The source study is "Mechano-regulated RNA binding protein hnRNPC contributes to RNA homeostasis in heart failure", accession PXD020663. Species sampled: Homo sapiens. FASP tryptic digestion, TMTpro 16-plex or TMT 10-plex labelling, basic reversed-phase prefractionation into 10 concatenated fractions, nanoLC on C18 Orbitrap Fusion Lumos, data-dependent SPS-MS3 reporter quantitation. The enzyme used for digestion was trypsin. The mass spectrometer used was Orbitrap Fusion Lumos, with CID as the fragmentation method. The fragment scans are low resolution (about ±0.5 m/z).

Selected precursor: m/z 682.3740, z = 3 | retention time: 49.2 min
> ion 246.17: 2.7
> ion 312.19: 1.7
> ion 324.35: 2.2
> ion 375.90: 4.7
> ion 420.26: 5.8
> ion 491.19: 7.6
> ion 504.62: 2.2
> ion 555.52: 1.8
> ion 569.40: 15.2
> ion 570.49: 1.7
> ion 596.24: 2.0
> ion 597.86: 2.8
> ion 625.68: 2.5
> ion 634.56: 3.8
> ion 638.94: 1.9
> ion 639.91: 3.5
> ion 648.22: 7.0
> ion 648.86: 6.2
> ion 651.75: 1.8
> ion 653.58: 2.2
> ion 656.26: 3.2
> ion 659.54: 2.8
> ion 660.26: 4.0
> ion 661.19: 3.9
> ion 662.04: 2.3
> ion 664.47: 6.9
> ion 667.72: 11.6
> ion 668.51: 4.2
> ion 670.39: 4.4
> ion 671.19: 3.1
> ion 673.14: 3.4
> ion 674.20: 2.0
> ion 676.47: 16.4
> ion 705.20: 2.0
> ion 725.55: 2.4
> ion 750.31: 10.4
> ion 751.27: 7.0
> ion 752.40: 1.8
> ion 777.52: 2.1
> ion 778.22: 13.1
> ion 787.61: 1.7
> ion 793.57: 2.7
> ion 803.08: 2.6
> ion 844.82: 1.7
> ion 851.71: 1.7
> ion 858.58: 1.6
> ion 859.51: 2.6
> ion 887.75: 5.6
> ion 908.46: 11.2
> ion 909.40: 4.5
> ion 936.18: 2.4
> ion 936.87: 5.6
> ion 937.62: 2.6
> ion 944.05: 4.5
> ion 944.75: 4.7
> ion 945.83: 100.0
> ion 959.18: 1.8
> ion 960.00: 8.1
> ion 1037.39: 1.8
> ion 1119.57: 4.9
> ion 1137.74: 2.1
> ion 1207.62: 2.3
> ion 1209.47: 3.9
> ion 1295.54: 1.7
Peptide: [+304.2071]-ADRYVVEGTPGPGLGPR
How sure: near certain
PTMs: a TMTpro tag on the N-terminus | Elemental formula: C84[13C]7H146N24[15N]2O27 | Calculated monoisotopic mass: 2044.1026 Da | Precursor error: -1.2 ppm | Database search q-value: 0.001 | Taxon: Homo sapiens | Residues the ladder does not order: A1-D2, R3-V6, P10-G11, P12-R17
Ion assignments:
- 596.24: y_6
- 750.31: y_8
- 908.46: y_10
- 1037.39: y_11
- 778.22: y_15++
- 491.19: b_2
- 569.40: b_7++
- 597.86: b_8++
- 1295.54: b_9
- 648.22: b_9++
- 676.47: p-H2O+++